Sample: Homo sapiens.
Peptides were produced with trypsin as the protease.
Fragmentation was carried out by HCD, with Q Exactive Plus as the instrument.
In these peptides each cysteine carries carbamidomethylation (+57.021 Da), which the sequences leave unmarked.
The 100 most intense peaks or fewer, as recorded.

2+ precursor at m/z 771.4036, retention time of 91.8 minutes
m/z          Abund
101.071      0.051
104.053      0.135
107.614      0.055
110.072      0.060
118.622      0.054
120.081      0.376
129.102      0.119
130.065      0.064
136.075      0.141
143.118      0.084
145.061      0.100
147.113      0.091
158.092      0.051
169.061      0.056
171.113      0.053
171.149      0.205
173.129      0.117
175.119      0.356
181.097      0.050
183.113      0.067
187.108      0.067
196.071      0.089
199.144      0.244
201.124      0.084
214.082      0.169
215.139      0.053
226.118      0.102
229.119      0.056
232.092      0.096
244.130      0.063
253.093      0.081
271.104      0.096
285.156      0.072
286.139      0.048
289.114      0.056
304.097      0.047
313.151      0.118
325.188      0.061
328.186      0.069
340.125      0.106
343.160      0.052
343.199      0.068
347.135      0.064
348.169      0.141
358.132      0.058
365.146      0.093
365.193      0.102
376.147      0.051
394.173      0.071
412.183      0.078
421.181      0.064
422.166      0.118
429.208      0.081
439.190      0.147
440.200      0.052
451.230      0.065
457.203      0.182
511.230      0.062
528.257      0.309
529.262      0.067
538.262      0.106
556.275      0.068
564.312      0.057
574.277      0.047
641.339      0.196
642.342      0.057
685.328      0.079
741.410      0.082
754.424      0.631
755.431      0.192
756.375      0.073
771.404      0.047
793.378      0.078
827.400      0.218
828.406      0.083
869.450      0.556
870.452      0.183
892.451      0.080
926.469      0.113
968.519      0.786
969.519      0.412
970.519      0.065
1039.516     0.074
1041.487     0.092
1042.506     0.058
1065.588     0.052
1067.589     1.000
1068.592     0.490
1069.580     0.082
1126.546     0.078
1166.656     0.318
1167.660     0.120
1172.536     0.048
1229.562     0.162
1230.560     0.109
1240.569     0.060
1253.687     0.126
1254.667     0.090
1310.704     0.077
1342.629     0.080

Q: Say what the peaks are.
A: {"175.119": "y1", "365.193": "y2", "528.257": "y3", "641.339": "y4", "754.424": "y5", "869.450": "y6", "968.519": "y7", "1067.589": "y8", "1166.656": "y9", "1253.687": "y10", "1310.704": "y11", "145.061": "b2", "232.092": "b3", "289.114": "b4", "376.147": "b5", "574.277": "b7", "158.092": "y1-NH3", "348.169": "y2-NH3", "511.230": "y3-NH3", "214.082": "b3-H2O", "271.104": "b4-H2O", "358.132": "b5-H2O", "457.203": "b6-H2O", "556.275": "b7-H2O", "771.404": "precursor++", "171.149": "VV-CO internal", "187.108": "SV internal", "199.144": "VV internal", "201.124": "DL-CO internal", "226.118": "GSV-H2O internal", "229.119": "DL internal", "244.130": "GSV internal", "328.186": "VDL internal", "343.199": "GSVV internal", "136.075": "imm(Y)", "529.262": "y3 iso1", "642.342": "y4 iso1", "755.431": "y5 iso1", "870.452": "y6 iso1", "969.519": "y7 iso1", "970.519": "y7 iso2", "1068.592": "y8 iso1", "1167.660": "y9 iso1"}

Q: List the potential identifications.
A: GSSGSVVVDLLYW(kyn)R
Assignment confidence: 90%

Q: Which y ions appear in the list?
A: y1, y2, y3, y4, y5, y6, y7, y8, y9, y10 and y11.

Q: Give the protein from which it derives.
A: Isoform B of Reticulon-4 (RTN4, Q9NQC3-2), residues 180 to 193.

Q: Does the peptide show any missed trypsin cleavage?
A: No, none.